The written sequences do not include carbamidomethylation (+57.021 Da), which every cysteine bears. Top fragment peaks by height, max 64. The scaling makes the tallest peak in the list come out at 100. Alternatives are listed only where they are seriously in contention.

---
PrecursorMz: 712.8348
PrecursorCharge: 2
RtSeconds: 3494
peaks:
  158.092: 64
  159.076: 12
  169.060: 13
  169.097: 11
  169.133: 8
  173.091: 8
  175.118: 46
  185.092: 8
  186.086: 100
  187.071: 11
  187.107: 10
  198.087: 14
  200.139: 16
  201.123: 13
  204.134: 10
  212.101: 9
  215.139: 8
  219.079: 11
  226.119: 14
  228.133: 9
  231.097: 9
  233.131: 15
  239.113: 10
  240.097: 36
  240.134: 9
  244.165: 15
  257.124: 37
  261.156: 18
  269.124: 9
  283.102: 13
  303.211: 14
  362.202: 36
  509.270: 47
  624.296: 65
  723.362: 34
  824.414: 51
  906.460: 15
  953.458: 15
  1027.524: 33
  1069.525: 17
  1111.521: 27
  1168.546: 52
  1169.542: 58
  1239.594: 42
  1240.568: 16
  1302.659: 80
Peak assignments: 204.134 -> y2, 261.156 -> y3, 362.202 -> y4, 509.270 -> y5, 624.296 -> y6, 723.362 -> y7, 824.414 -> y8, 953.458 -> y9, 1111.521 -> y11, 1168.546 -> y12, 1239.594 -> y13, 186.086 -> b2, 257.124 -> b3, 187.107 -> y2-17, 169.060 -> b2-17, 239.113 -> b3-18, 240.097 -> b3-17, 158.092 -> a2, 159.076 -> internal GT, 201.123 -> internal TV, 231.097 -> internal TE, 1169.542 -> y12 13C
Proposed peptide: NAAGGTETVDFTGGK (99%)
Calculated monoisotopic mass: 1423.6579 Da; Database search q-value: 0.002; Specificity: one end was not made by the enzyme; Order not shown by the fragments: N1-A2, G5-T6, G14-K15

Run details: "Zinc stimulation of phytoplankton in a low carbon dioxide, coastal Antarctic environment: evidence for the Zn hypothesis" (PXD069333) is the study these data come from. Sample details: organism: marine phytoplankton community (marine metagenome); material: seawater particulate biomass on GFF filter; setting: coastal Antarctic surface ocean, shipboard incubation. Proteolytic enzyme: trypsin. Acquired on Orbitrap Fusion.